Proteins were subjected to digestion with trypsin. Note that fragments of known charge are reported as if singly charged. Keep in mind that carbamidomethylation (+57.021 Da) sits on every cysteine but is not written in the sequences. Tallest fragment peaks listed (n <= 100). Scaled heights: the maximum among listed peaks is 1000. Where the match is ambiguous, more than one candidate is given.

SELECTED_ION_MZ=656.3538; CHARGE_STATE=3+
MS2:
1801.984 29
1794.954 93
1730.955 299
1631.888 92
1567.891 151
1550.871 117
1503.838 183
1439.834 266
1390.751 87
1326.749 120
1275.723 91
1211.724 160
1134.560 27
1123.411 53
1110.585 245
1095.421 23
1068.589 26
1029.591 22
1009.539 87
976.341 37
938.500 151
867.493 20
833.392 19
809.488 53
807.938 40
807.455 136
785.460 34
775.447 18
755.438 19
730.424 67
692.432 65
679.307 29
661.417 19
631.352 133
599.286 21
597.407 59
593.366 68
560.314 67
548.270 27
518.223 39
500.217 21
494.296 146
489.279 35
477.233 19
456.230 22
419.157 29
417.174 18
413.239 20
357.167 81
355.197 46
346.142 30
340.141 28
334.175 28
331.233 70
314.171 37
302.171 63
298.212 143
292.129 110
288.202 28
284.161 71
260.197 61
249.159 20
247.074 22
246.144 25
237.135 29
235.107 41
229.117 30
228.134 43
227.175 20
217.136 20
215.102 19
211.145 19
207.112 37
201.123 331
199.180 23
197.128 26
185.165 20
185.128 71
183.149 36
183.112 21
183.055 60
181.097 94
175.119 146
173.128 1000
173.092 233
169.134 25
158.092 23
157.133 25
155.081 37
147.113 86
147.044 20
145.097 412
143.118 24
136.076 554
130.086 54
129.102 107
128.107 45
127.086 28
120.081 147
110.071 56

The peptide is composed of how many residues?
Residue count: 16.

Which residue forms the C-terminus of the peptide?
Arginine, written R.

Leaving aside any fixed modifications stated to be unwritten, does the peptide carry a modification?
Yes, record oxidation on M14.

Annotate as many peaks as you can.
175.119 is y1 +R; 288.202 is y2 +L; 1029.591 is y8; 1275.723 is y10 +FV; 1390.751 is y11 +D; 1503.838 is y12 +L; 1631.888 is y13 +Q; 1794.954 is y14 +Y; 173.092 is b2 +TA; 158.092 is y1-NH3; 597.407 is y5-CH4SO; 809.488 is y7-CH4SO; 1211.724 is y10-CH4SO; 1326.749 is y11-CH4SO; 1439.834 is y12-CH4SO; 1567.891 is y13-CH4SO; 807.938 is y13-NH3^2; 1730.955 is y14-CH4SO; 155.081 is b2-H2O; 145.097 is a2; 120.081 is F immonium; 136.076 is Y immonium

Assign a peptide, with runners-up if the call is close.
TAYQLDFVRPDLLM[Oxidation]LR (confidence 0.99)

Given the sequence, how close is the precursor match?
Theoretical m/z 656.3521; mass error +2.5 ppm.

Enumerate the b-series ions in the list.
b2.